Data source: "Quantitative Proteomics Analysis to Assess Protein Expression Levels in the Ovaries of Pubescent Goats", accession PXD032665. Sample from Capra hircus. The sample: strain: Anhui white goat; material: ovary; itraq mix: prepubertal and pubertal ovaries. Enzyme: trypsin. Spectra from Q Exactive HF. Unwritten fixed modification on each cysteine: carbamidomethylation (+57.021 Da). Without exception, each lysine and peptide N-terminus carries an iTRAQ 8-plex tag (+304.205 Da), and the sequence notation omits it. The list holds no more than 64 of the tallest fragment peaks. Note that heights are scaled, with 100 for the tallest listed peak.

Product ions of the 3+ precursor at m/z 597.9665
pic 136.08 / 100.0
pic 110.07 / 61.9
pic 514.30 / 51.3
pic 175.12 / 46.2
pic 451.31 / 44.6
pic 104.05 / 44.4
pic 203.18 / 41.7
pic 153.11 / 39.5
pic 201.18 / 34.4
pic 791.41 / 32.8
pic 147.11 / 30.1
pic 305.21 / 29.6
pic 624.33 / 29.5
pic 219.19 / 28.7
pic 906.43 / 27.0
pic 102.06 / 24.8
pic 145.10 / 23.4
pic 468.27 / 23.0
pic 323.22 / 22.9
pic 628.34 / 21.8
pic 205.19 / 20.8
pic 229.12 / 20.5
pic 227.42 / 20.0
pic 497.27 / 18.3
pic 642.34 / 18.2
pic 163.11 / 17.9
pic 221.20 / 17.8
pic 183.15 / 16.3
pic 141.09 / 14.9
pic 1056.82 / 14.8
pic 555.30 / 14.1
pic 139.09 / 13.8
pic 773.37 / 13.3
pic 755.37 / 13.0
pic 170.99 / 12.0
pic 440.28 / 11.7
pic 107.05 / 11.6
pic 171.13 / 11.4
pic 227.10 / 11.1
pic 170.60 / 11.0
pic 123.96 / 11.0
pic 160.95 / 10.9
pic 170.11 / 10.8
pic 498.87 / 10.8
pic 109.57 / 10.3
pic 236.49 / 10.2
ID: YSSMIDYNPLER (confidence 99%)
Modifications: only the fixed ones
Calculated monoisotopic mass: 1790.8816 Da
Explained intensity: 41%
Precursor neutral mass: 1790.878 Da
Residues the ladder does not order: Y1-S2, P9-E11
Assignments: y1+ 175.12, y4+ 514.30, y5+ 628.34, y6+ 791.41, y7+ 906.43, b2+ 555.30, b3+ 642.34, b4+ 773.37, y4-NH3+ 497.27, b3-H2O+ 624.33, b4-H2O+ 755.37, a1+ 440.28, E immonium 102.06, M immonium 104.05, Y immonium 136.08